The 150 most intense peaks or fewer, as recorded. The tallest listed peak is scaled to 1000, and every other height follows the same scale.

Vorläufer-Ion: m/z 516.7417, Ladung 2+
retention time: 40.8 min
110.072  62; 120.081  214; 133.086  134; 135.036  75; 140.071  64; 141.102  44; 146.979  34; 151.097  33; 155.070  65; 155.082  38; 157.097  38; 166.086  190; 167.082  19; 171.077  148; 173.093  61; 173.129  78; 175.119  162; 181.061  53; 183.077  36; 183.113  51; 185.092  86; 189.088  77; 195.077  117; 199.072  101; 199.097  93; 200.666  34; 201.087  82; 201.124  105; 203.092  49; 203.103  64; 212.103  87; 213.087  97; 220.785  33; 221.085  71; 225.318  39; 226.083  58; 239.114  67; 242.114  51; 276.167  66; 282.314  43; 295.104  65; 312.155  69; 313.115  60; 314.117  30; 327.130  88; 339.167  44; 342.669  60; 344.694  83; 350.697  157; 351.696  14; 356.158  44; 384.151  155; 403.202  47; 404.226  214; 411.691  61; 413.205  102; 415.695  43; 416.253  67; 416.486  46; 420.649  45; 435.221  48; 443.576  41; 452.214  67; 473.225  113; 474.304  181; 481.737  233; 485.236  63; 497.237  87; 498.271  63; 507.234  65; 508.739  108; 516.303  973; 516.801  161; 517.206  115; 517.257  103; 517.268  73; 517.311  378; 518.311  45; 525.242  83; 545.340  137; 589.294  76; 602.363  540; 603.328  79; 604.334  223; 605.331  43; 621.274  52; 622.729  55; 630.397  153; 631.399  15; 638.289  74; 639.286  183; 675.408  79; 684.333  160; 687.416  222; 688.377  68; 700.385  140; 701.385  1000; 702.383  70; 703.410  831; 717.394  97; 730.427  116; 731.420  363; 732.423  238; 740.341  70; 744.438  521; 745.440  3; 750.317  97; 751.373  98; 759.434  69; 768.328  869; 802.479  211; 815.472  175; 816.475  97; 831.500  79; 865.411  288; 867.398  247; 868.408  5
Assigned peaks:
  166.09 y1+ +F
  239.11 b2+ +TH
  525.24 b5+ +NTA
  639.29 b6+ +N
  768.33 b7+ +E
  867.40 b8+ +V
  507.23 b5-H2O+
  621.27 b6-H2O+
  750.32 b7-H2O+
  110.07 H immonium
  120.08 F immonium
  868.41 b8+ isotope
Sequences that fit:
1. THNTANEVF: confident
PTMs: none; Share of listed intensity explained: 14%; Backbone bonds with an ion: 5 of 8; Protein match: BTB/POZ domain-containing protein 9 (BTBD9, Q96Q07); Location: 541-549; Taxon: Homo sapiens; Neutral mass: 1031.469 Da; Residues the ladder does not order: T1-H2, N3-A5

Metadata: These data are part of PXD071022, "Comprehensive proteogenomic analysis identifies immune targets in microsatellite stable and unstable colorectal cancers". The sample was taken from Homo sapiens. Conditions of this sample: material: primary tumor tissue (colon); clinical group: colorectal adenocarcinoma; extract: HLA class I peptides (W6/32 immunoprecipitation). No protease digestion was performed before the peptides were measured. The instrument used was Orbitrap Ascend.